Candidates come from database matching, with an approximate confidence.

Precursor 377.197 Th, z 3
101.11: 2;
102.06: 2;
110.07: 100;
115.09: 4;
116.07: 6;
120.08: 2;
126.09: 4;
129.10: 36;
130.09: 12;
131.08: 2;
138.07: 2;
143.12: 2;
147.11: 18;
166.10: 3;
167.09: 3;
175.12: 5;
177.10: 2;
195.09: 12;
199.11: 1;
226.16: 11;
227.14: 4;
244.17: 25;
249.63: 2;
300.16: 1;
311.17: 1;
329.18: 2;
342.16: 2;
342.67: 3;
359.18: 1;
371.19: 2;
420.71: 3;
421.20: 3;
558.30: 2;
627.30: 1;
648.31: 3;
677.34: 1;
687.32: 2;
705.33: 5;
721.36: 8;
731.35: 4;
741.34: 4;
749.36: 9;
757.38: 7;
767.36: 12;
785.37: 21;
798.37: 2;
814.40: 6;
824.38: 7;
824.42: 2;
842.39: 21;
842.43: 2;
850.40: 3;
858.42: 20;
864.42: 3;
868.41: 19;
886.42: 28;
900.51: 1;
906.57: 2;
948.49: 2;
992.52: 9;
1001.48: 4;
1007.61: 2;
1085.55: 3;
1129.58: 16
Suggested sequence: HGFREGTTPK (very high)
Molecular formula: C49H76N16O15
Theoretical neutral mass: 1128.5676 Da
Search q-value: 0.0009
Protein: Large ribosomal subunit protein eL37 (Rpl37, Q9D823)
Protein positions: 76-85
Species: Mus musculus
Order taken from the database: none
Fragment matches:
* 147.11 = y1+
* 244.17 = y2+
* 992.52 = y9+
* 195.09 = b2+
* 342.16 = b3+
* 249.63 = b4++
* 627.30 = b5+
* 342.67 = b6++
* 785.37 = b7+
* 886.42 = b8+
* 129.10 = y1-H2O+
* 130.09 = y1-NH3+
* 226.16 = y2-H2O+
* 227.14 = y2-NH3+
* 767.36 = b7-H2O+
* 868.41 = b8-H2O+
* 167.09 = a2+
* 757.38 = a7+
* 858.42 = a8+
* 371.19 = parent-H2O+++
* 1129.58 = parent+
* 199.11 = TP internal
* 300.16 = TTP internal
* 101.11 = immonium K
* 102.06 = immonium E
* 110.07 = immonium H
* 120.08 = immonium F

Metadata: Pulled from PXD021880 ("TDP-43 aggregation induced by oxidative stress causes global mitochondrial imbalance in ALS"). Organism of origin: Mus musculus. The digestion used trypsin. These spectra were measured on Q Exactive HF. Peaks come from MaxQuant's processed lists, in which most multiply charged fragments are given as 1+.